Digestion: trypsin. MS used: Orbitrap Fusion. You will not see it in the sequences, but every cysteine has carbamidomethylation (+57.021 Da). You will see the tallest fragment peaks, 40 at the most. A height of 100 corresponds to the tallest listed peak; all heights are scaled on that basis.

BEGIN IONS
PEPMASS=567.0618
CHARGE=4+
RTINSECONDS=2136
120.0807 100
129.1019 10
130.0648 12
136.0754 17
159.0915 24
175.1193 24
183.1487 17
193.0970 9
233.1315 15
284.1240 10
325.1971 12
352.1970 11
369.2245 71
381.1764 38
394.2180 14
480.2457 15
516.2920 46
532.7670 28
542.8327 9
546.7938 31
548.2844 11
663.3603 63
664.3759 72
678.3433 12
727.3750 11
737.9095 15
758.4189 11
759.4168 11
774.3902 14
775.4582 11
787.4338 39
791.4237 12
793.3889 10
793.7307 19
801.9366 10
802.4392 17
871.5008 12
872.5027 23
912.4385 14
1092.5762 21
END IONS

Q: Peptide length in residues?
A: It has 19 residues.

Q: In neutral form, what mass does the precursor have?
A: Neutral mass = 4 × (m/z − 1.00728) = 2264.218 Da.

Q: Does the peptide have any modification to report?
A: None to report.

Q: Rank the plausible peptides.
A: APRPPKQPIVQDFQFFPPR, very strong

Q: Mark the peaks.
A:
imm(F) 120.0807
y1 175.1193
b3 325.1971
y3-NH3 352.1970
y3 369.2245
y4 516.2920
b10++ 542.8327
y5 663.3603
b12++ 664.3759
b13++ 737.9095
b7-NH3 758.4189
y6-NH3 774.3902
b7 775.4582
y6 791.4237
b14++ 801.9366
b14++ 13C 802.4392
b8 872.5027

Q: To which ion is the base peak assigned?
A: The peak at m/z 120.0807 is assigned to imm(F), which represents the immonium ion of phenylalanine.

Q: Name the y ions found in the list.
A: y1, y3, y4, y5 and y6.

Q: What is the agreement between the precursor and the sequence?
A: We calculate m/z 567.0627, so the error is -1.7 ppm.